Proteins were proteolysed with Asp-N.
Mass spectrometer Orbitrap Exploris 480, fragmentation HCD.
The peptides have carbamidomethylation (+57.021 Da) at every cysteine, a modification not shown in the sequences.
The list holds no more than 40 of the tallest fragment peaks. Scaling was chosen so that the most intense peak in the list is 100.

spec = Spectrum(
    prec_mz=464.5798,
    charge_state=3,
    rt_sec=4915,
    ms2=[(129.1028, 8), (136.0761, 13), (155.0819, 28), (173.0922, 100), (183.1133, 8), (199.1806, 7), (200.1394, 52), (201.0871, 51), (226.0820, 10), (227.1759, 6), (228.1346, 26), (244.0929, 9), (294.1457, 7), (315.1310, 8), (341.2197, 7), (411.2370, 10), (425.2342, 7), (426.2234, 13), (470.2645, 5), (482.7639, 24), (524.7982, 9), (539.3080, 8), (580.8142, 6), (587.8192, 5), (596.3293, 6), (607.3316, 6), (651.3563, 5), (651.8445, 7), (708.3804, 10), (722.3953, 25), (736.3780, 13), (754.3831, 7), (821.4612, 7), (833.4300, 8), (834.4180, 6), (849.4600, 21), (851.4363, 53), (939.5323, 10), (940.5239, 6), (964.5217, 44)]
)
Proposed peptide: AENLLEALREHP
Assignment confidence: 99%
Lower-ranked matches: n/a
Modified residues: none | Monoisotopic mass: 1390.7205 Da | Matched intensity: 74% | Bonds covered: 6 of 11 | Precursor neutral mass: 1390.718 Da | Cleavage: one end was not made by the enzyme | Order not shown by the fragments: A1-E2, L8-P12
Peak labels:
a2+	173.0922
int LL-CO	199.1806
int NL-CO	200.1394
b2+	201.0871
int EN-H2O	226.0820
int LL	227.1759
int NL	228.1346
int EN	244.0929
b3+	315.1310
int NLL	341.2197
y7++	426.2234
int ENLL	470.2645
y8++	482.7639
y9++	539.3080
y10-NH3++	587.8192
y10++	596.3293
y5+	651.3563
y11-H2O++	651.8445
y6+	722.3953
y7-H2O+	833.4300
y7-NH3+	834.4180
y7+	851.4363
y8+	964.5217